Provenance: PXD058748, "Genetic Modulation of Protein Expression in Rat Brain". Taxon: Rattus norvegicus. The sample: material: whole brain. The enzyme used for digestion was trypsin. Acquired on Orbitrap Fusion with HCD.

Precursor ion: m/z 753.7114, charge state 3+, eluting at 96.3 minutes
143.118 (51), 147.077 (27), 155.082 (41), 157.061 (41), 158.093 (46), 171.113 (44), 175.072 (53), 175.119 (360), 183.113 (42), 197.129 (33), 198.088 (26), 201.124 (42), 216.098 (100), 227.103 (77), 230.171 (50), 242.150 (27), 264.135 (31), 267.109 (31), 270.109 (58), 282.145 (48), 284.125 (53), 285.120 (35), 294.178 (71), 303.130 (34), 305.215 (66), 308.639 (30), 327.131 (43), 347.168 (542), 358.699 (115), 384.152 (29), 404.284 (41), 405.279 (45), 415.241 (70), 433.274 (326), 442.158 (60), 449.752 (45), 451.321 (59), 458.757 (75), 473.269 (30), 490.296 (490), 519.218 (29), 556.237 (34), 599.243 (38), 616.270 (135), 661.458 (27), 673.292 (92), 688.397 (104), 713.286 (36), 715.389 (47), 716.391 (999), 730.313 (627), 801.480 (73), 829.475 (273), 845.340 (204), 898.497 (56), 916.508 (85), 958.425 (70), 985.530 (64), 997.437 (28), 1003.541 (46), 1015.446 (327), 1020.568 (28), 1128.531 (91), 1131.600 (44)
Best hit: (tmtpro)-QGPELSSQLGLDGGPGDGDR
Match confidence: 99%
Modified residues: a TMTpro tag on the N-terminus
Backbone bonds with an ion: 16 of 19
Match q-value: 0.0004
Species: Rattus norvegicus
Observed mass: 2258.112 Da
Assignments: [(716.391, "b4"), (730.313, "y8"), (347.168, "y3"), (490.296, "b2"), (175.119, "y1"), (1015.446, "y11"), (433.274, "b1"), (829.475, "b5"), (845.340, "y9"), (616.270, "y6"), (688.397, "a4"), (216.098, "internal SQ"), (673.292, "y7"), (1128.531, "y12"), (916.508, "b6"), (227.103, "internal PE"), (801.480, "a5"), (958.425, "y10"), (305.215, "tag ion"), (985.530, "b7-H2O"), (442.158, "internal PGDGD"), (270.109, "internal PGD"), (898.497, "b6-H2O"), (284.125, "internal GPE"), (175.072, "internal SS"), (143.118, "internal LG-CO"), (158.093, "y1-NH3"), (1003.541, "b7"), (405.279, "a1"), (1131.600, "b8"), (171.113, "internal LG"), (327.131, "internal DGGP"), (201.124, "internal LS"), (183.113, "internal LS-H2O"), (157.061, "internal SS-H2O"), (155.082, "internal GP"), (599.243, "y6-NH3"), (713.286, "y8-NH3"), (285.120, "internal SSQ-H2O"), (303.130, "internal SSQ"), (473.269, "b2-NH3"), (308.639, "y6++"), (519.218, "y5"), (997.437, "y11-H2O"), (147.077, "internal SS-CO"), (242.150, "internal QL"), (198.088, "internal SQ-H2O")]